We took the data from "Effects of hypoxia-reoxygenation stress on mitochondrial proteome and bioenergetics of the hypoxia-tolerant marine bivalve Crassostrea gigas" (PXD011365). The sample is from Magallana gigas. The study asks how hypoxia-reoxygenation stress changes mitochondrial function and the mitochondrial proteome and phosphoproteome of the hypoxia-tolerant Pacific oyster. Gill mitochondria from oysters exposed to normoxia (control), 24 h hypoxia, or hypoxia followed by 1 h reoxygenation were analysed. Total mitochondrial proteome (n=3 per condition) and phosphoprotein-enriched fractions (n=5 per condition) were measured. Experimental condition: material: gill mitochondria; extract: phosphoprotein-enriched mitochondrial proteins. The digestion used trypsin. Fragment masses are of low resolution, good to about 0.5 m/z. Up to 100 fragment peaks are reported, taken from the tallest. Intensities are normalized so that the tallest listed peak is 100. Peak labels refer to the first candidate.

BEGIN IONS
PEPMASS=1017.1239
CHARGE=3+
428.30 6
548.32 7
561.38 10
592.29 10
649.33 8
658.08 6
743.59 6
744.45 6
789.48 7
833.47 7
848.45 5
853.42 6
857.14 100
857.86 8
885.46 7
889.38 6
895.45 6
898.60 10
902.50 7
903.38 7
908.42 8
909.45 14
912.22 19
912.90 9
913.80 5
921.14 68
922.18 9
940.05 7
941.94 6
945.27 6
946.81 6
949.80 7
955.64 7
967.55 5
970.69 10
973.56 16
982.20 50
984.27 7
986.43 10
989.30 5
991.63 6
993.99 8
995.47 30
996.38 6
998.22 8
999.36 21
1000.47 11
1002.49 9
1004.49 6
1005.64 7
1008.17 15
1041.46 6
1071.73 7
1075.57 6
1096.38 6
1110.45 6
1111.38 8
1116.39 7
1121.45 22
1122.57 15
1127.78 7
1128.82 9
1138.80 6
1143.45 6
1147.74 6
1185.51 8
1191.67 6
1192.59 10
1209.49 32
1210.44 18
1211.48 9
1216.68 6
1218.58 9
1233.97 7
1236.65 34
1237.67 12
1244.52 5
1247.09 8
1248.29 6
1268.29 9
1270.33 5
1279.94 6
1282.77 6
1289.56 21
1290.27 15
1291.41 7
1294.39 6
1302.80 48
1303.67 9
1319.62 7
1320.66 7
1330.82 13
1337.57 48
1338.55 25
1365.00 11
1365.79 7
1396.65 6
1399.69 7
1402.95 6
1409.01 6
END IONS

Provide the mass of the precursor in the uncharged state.
3048.350 Da, calculated as (m/z − 1.00728) × 3.

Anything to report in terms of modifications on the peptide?
Negative.

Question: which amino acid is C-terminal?
Lysine (K).

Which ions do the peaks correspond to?
- 561.38: y10++
- 649.33: y6
- 857.14: y15++
- 898.60: b16-H2O++
- 908.42: b8
- 909.45: y8
- 921.14: y16++
- 970.69: y17++
- 995.47: b9
- 996.38: b9 isotope
- 1110.45: b10
- 1121.45: y10
- 1122.57: y10 isotope
- 1209.49: b11
- 1218.58: y11-H2O
- 1236.65: y11
- 1237.67: y11 isotope
- 1302.80: y23++
- 1337.57: b12
- 1338.55: b12 isotope
- 1365.00: b24++
- 1399.69: y12

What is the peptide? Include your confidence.
VQSMPSDYSDVQPESYDPDFISQISSK
Match confidence: 99%